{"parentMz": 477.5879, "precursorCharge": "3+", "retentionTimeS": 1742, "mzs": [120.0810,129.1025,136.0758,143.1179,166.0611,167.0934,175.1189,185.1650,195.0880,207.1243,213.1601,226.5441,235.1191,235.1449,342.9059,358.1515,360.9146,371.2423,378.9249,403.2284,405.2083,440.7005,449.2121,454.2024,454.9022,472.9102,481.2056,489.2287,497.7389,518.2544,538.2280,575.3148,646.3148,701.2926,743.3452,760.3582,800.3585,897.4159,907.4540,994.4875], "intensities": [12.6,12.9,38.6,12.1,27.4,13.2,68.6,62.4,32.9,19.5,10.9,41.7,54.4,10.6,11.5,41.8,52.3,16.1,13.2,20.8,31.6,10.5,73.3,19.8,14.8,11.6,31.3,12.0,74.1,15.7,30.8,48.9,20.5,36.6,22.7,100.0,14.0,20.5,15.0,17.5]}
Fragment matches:
| m/z | ion |
|---|---|
| 175.1189 | y(1) |
| 405.2083 | y(3) |
| 575.3148 | y(5) |
| 743.3452 | b(7) |
Best hit: AKVEEEGLGLTER (probable)
Theoretical neutral mass: 1429.7413 Da
Explained intensity: 14%
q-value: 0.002
Neutral mass: 1429.742 Da
Order not fixed by the main ion series: A1-G7, G9-L10, T11-E12

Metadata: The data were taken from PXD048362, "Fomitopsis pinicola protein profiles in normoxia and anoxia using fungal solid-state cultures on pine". The analysed material came from Fomitopsis pinicola. Digestion of the proteins employed trypsin. Acquisition was done on Orbitrap Exploris 480.